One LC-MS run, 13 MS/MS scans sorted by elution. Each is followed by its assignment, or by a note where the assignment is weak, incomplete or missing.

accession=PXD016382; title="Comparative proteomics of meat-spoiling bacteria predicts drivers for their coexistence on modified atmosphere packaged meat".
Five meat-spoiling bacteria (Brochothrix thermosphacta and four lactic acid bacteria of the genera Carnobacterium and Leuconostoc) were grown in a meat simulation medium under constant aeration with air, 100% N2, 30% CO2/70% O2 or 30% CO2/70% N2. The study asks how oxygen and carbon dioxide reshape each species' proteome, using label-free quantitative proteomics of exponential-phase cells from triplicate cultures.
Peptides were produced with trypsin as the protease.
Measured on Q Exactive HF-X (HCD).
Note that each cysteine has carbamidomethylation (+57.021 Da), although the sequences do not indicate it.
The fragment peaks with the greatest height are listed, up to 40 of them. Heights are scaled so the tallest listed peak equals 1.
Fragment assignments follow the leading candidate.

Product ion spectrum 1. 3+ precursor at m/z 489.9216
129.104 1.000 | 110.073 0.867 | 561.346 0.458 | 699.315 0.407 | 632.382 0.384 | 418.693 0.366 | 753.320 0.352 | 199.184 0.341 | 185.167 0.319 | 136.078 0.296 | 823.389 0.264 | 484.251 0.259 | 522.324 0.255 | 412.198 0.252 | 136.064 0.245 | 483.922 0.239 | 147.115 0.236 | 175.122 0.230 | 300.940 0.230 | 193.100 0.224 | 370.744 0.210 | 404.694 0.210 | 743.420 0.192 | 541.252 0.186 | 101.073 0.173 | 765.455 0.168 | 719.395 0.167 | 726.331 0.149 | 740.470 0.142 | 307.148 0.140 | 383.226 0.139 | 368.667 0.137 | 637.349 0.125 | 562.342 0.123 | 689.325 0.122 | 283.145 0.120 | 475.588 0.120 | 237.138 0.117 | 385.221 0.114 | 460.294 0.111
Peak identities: none made
Ranked matches: unknown

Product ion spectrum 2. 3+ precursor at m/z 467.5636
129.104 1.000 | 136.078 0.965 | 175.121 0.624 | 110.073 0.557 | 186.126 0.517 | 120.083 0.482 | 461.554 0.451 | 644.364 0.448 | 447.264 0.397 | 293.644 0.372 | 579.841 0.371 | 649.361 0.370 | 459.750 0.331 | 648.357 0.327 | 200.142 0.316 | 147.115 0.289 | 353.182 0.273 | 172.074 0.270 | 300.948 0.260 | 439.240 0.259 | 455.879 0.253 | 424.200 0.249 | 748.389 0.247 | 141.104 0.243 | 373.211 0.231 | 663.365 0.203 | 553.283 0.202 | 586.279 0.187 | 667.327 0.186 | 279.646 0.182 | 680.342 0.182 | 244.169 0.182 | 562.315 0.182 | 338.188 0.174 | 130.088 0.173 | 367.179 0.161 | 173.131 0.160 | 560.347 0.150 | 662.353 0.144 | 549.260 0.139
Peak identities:
ion	m/z
Imm-H	110.073
Imm-F	120.083
Imm-Y	136.078
y1	175.121
b4++	293.644
y2	338.188
b5++	367.179
b6++	424.200
y3	439.240
precursor-NH3+++	461.554
y4	553.283
b4	586.279
y5	667.327
Ranked matches:
1) HRYEFNNTYR via the M+1 peak - confident, 99%
PTMs: none
Protein: CTP synthase (pyrG, A0A1D2JY35)

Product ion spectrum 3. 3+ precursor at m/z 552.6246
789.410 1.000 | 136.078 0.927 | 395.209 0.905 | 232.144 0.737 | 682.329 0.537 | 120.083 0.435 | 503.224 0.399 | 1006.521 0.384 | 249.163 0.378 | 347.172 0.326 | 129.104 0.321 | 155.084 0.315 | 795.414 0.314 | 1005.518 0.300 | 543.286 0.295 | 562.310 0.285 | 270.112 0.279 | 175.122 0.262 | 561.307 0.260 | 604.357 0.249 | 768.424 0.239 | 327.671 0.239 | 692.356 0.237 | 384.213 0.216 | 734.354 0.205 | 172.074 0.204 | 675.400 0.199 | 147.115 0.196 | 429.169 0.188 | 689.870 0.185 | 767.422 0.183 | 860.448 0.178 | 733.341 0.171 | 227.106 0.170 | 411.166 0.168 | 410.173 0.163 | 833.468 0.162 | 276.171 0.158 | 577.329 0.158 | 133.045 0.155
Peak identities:
ion	m/z
Imm-F	120.083
y1-H2O	129.104
Imm-Y	136.078
y1	147.115
y7++	395.209
PDDT internal	429.169
y5	577.329
b6	682.329
y6	692.356
a7	767.422
a7 13C	768.424
y7	789.410
b7	795.414
y8	860.448
Ranked matches:
1) AGKDYFLAPDDTITK via the M+1 peak - fairly confident, 90%
PTMs: none
Protein: endopeptidase La (BTBSAS_30090, A0A1D2LHV6)

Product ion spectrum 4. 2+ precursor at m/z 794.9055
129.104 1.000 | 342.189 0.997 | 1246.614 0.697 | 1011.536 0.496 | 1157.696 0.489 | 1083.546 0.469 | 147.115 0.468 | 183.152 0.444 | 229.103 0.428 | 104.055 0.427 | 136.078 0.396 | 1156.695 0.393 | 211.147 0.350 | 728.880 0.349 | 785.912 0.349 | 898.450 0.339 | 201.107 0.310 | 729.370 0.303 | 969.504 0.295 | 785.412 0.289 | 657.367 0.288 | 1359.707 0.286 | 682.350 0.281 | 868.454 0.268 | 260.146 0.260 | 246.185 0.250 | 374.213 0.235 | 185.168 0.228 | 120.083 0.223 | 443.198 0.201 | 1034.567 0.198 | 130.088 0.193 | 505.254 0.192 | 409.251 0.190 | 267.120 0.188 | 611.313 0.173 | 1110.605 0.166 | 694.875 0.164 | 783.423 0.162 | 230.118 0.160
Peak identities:
ion	m/z
Imm-M	104.055
y1-H2O	129.104
y1-NH3	130.088
Imm-Y	136.078
y1	147.115
PI-CO internal	183.152
a2	201.107
PI internal	211.147
b2	229.103
y2	246.185
b3	342.189
PIY internal	374.213
y3	409.251
b4	505.254
y5	611.313
y6	682.350
y13++	728.880
y8	868.454
y9	969.504
y10	1083.546
y11	1246.614
y12	1359.707
Ranked matches:
1) MPIYNTSVASDYVK via the M+1 peak - leaning, 65%
2) MPIYNTSVASN(deam)YVK via the M+1 peak - doubtful, 25%

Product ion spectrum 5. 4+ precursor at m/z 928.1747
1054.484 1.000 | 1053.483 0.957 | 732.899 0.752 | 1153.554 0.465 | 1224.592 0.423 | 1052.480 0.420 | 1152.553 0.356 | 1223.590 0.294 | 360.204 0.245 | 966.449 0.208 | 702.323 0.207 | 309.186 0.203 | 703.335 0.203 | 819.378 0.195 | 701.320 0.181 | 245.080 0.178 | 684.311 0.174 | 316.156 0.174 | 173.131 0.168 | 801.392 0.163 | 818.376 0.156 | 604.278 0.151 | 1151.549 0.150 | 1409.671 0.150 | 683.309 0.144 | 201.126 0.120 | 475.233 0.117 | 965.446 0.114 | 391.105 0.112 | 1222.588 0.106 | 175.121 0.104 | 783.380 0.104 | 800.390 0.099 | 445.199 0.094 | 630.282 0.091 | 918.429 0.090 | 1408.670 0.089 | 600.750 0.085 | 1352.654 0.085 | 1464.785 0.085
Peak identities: none made
Ranked matches: unknown

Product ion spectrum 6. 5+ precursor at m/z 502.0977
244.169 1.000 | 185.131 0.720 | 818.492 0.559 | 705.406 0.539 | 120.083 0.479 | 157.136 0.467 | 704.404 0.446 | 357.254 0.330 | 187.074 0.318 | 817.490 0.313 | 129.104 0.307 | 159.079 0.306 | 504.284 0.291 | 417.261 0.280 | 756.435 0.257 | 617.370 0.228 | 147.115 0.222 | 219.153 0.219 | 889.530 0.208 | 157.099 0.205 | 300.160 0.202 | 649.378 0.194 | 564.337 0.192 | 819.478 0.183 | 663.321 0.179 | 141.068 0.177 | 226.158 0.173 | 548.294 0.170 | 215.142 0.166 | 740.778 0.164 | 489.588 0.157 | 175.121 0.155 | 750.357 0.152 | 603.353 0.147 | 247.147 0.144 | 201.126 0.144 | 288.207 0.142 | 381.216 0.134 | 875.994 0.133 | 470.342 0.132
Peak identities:
ion	m/z
a2	129.104
y1	147.115
b2	157.099
y2-H2O	226.158
y2	244.169
GEL internal	300.160
y3	357.254
b4-H2O	381.216
y4	470.342
y16+++	603.353
y20+++	740.778
b16++	875.994
Ranked matches:
1) VGELLSVHVIPRPHTDVDAILPK via the M+1 peak - fairly confident, 90%
PTMs: none
Protein: BMC domain-containing protein (eutM, A0A1D2LKC2)

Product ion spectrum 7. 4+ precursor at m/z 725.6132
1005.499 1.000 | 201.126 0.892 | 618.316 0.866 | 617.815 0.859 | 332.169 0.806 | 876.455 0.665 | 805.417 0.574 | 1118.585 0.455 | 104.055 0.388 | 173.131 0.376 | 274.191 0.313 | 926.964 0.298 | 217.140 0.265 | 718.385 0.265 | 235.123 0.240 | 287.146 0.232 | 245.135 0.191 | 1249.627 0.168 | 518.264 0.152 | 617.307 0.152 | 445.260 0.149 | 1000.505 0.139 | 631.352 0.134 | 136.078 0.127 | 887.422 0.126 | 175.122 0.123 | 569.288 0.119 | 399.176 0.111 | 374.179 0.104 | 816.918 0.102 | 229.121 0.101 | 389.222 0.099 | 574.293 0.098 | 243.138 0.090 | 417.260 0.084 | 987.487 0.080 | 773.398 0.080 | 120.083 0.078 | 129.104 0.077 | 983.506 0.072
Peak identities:
ion	m/z
Imm-M	104.055
y1-H2O	129.104
Imm-Y	136.078
a2	201.126
b2	229.121
a3	332.169
b4-H2O	399.176
y16+++	618.316
y13++	773.398
y14++	816.918
y16++	926.964
y17++	983.506
Ranked matches:
1) EVMGMGLNTLGYSLNDVNHQHLQEAK via the M+1 peak - tentative, 55%

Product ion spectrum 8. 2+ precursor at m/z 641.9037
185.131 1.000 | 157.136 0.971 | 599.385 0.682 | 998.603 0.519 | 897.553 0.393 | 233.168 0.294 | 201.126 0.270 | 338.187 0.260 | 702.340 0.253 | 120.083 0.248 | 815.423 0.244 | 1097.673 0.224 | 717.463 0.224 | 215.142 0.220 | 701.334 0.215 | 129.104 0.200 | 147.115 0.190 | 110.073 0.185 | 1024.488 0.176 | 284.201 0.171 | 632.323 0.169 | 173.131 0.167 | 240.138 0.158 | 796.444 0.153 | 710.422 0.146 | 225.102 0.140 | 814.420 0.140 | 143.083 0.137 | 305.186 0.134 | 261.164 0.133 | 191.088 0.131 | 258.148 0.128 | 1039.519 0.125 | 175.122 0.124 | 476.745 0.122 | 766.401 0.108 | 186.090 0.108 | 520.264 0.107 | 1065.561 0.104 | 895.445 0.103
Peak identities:
ion	m/z
y1-H2O	129.104
y1	147.115
a2	157.136
VT-CO internal	173.131
b2	185.131
VT internal	201.126
y2-H2O	258.148
b3	284.201
y5	599.385
y6-NH3	710.422
y8	897.553
y9	998.603
y10	1097.673
Ranked matches:
1) AIVTGLQPLIEK via the M+1 peak - fairly confident, 90%
PTMs: none

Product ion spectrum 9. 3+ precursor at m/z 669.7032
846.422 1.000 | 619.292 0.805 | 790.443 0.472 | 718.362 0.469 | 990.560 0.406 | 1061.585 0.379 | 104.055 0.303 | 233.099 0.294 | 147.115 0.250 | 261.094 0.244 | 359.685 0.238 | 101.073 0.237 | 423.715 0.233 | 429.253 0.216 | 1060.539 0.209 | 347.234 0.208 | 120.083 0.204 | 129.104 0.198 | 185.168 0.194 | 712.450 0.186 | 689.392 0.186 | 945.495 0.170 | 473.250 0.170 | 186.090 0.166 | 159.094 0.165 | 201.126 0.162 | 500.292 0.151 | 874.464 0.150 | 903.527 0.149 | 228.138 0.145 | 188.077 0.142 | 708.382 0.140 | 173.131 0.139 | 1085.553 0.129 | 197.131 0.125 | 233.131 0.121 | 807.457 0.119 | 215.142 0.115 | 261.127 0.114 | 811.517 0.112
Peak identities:
ion	m/z
Imm-Q	101.073
Imm-F	120.083
y1-H2O	129.104
y1	147.115
SL-CO internal	173.131
LT-H2O internal	197.131
SL internal	201.126
LT internal	215.142
VQ internal	228.138
y3	347.234
b6++	359.685
b7++	423.715
b8++	473.250
b5	619.292
y6	689.392
b6	718.362
y7	790.443
b7	846.422
y8	903.527
b8	945.495
y9	990.560
b10-H2O	1085.553
Ranked matches:
1) RAEFDVQVASLTNDITVK via the M+1 peak - confident, 99%
PTMs: none
Protein: DJ-1 family protein (BTBSAS_160024, A0A1D2LN42)

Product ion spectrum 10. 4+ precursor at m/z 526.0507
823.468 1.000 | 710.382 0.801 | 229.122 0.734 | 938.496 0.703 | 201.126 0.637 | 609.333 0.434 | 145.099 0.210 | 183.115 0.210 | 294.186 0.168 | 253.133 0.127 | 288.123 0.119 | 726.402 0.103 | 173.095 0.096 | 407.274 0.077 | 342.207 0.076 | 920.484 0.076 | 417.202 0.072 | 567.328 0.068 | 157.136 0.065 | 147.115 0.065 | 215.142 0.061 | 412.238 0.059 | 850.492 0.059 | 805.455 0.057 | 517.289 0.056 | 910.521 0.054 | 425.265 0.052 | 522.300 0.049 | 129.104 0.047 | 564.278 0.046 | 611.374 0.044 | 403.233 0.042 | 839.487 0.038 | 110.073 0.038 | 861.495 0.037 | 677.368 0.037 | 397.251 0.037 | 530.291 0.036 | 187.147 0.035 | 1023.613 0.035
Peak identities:
ion	m/z
Imm-H	110.073
a2	145.099
b2	173.095
b3	288.123
y3	425.265
b10-H2O++	530.291
y15+++	567.328
y5	611.374
y6	726.402
y7	839.487
y15++	850.492
y8	910.521
y9	1023.613
Ranked matches:
1) TADIPIEHSILAIDSVHLR via the M+1 peak - fairly confident, 90%
PTMs: none

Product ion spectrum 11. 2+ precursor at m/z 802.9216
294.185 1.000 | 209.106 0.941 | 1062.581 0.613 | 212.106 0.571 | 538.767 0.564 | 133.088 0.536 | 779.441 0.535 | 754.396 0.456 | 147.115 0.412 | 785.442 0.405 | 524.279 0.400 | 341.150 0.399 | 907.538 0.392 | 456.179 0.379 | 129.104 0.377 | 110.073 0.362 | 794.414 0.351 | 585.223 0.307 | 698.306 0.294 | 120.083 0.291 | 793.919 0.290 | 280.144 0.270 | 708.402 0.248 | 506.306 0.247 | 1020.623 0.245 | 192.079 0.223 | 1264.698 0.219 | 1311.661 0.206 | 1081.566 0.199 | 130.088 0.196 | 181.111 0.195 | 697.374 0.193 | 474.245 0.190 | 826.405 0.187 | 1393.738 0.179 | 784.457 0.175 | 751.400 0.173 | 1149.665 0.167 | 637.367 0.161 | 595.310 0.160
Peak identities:
ion	m/z
Imm-F	120.083
y1-H2O	129.104
y1-NH3	130.088
y1	147.115
b2	212.106
y2	294.185
b3	341.150
b4	456.179
y4	524.279
b5	585.223
y5	637.367
y12++	697.374
b6	698.306
y6	708.402
y13++	754.396
y7	779.441
precursor-H2O++	793.919
precursor-NH3++	794.414
b7	826.405
y8	907.538
y9	1020.623
b10	1081.566
y10	1149.665
y11	1264.698
b12	1311.661
y12	1393.738
Ranked matches:
1) PNEDELKAAITEFK - confident, 99%
PTMs: none
Protein: ATP synthase subunit alpha (atpA, A0A1D2K0N9)

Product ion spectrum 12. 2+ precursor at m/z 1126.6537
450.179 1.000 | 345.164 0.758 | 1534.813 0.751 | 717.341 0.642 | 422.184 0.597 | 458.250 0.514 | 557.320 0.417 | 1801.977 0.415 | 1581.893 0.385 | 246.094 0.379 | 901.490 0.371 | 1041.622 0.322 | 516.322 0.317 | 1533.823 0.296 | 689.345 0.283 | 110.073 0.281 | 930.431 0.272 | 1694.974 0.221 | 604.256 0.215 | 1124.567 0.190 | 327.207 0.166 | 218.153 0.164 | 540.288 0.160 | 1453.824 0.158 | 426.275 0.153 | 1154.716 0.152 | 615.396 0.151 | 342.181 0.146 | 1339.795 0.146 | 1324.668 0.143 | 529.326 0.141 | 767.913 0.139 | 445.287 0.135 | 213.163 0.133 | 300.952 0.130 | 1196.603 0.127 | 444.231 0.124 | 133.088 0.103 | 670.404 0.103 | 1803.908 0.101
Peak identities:
ion	m/z
y2	218.153
b2	246.094
NVL internal	327.207
b3	345.164
NVLV internal	426.275
y4	445.287
b4	458.250
y5	516.322
a5	529.326
b5-NH3	540.288
b5	557.320
y6	615.396
b6	670.404
y10	1041.622
y11	1154.716
y13	1339.795
y14	1453.824
y16	1581.893
y17	1694.974
Ranked matches:
1) MNVLVIGANGQIGQQLVANIAK via the M+1 peak - fairly confident, 90%
PTMs: none
Protein: NAD(P)-dependent oxidoreductase (BTBSAS_160032, A0A1D2K1K0)

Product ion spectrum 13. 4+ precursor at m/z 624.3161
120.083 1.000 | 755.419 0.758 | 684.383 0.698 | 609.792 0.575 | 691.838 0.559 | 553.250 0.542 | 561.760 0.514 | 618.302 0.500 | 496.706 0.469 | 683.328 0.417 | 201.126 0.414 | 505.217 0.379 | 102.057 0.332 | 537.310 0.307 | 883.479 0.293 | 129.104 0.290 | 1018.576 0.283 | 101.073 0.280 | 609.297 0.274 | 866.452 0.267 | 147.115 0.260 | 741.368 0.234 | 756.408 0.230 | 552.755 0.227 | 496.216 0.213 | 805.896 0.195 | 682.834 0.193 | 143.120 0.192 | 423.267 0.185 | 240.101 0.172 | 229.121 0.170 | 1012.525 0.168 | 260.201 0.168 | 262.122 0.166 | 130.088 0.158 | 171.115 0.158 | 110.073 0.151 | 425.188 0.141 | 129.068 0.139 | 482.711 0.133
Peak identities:
ion	m/z
a1	101.073
Imm-E	102.057
Imm-H	110.073
Imm-F	120.083
y1-H2O	129.104
y1-NH3	130.088
y1	147.115
VE-CO internal	201.126
VE internal	229.121
y2	260.201
FN internal	262.122
y3	423.267
FNY internal	425.188
b9-H2O++	496.216
b9-NH3++	496.706
b9++	505.217
y4	537.310
b10-H2O++	552.755
b10-NH3++	553.250
b10++	561.760
b11-H2O++	609.297
b11-NH3++	609.792
b11++	618.302
b12-H2O++	682.834
b12-NH3++	683.328
y5	684.383
b12++	691.838
b13++	741.368
y6	755.419
b14++	805.896
y7-NH3	866.452
y7	883.479
y8	1012.525
Ranked matches:
1) QDEGHSFAHLLFVEQAFNYLK via the M+1 peak - fairly confident, 90%
PTMs: none
Protein: Class I SAM-dependent methyltransferase (BTBSAS_10280, A0A1D2LXR1)